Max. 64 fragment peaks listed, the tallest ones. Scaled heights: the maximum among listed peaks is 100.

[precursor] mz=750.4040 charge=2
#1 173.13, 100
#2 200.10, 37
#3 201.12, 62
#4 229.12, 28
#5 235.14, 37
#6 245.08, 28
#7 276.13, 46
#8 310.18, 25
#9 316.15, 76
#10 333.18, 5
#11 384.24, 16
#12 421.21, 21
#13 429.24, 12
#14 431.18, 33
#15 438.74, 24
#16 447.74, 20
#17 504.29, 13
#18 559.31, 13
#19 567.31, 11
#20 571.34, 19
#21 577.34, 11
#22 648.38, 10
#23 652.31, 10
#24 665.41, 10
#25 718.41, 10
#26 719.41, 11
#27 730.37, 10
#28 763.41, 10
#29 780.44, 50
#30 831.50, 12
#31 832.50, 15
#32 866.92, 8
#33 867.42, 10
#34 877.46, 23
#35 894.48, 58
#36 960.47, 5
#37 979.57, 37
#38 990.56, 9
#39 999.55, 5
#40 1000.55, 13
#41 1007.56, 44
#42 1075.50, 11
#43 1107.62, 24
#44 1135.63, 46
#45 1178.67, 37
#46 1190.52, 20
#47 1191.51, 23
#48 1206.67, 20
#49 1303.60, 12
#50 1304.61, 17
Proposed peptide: QVRPIADNLQAQF
Estimated probability: 0.99
PTMs: none; Molecular formula: C66H106N20O20; Monoisotopic mass: 1498.7892 Da; Cleavages seen: 7 of 12; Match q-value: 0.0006; Taxon: Salmo salar; Neutral mass: 1498.793 Da; Termini: one end was not made by the enzyme
Matched peaks: {"276.13": "y2-H2O", "384.24": "b3", "438.74": "b8-H2O^2", "447.74": "b8^2", "504.29": "b9^2", "559.31": "b10-H2O^2", "577.34": "b5-NH3", "648.38": "b6-NH3", "665.41": "b6", "763.41": "b7-NH3", "780.44": "b7", "877.46": "b8-NH3", "894.48": "b8", "979.57": "a9", "1007.56": "b9", "1107.62": "a10", "1135.63": "b10", "1178.67": "a11", "1206.67": "b11"}

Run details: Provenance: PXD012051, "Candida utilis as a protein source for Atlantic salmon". Organism of origin: Salmo salar. The sample: material: blood plasma. Proteolytic enzyme: trypsin. Data acquired on Q Exactive.